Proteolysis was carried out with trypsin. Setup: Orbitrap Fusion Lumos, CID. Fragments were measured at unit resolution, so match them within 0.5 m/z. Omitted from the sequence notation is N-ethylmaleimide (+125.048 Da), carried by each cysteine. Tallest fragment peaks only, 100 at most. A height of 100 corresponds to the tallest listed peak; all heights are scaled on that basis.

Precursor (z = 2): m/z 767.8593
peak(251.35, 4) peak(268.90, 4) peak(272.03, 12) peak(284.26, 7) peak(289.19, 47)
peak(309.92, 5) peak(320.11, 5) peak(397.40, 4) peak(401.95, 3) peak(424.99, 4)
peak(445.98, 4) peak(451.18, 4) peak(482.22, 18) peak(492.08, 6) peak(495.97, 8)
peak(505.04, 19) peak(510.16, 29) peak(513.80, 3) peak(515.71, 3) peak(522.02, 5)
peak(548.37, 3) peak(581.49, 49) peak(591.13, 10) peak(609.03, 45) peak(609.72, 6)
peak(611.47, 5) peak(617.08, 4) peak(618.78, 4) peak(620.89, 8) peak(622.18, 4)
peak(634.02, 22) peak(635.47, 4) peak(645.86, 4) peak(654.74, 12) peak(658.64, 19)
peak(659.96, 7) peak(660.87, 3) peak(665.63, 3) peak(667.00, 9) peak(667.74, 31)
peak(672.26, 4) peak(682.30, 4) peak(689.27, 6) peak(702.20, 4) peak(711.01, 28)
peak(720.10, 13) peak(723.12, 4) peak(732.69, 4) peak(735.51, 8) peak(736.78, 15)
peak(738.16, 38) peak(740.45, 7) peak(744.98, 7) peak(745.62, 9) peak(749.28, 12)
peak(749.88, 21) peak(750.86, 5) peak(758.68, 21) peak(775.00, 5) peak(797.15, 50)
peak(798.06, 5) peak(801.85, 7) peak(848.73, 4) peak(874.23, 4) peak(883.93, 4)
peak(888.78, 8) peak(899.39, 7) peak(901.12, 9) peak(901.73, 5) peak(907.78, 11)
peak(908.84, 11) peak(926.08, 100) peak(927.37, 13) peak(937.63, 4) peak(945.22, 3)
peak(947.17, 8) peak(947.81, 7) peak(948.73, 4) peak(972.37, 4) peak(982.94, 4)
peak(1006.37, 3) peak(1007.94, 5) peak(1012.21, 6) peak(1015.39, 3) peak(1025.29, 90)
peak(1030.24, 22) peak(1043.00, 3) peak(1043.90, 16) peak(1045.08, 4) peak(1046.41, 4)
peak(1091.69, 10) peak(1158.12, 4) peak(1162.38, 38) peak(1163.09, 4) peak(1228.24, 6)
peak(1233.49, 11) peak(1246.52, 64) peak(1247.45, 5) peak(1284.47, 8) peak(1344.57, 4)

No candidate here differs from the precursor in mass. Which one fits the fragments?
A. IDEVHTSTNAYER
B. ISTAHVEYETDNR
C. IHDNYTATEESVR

ISTAHVEYETDNR, candidate B.

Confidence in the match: confident
Identified fragments: y2 = 289.19, y4 = 505.04, y5 = 634.02, y6 = 797.15, y7 = 926.08, y8 = 1025.29, y9 = 1162.38, y9++ = 581.49, y10 = 1233.49, y11++ = 667.74, y12++ = 711.01, b5 = 510.16, b6 = 609.03, b7 = 738.16, b8 = 901.12, b9 = 1030.24, b11 = 1246.52, y2-NH3 = 272.03, y11-H2O++ = 658.64, b5-H2O = 492.08, b6-H2O = 591.13, b7-H2O = 720.10, b9-H2O = 1012.21, a5 = 482.22, precursor-H2O++ = 758.68, y6 M+1 = 798.06, b11 M+1 = 1247.45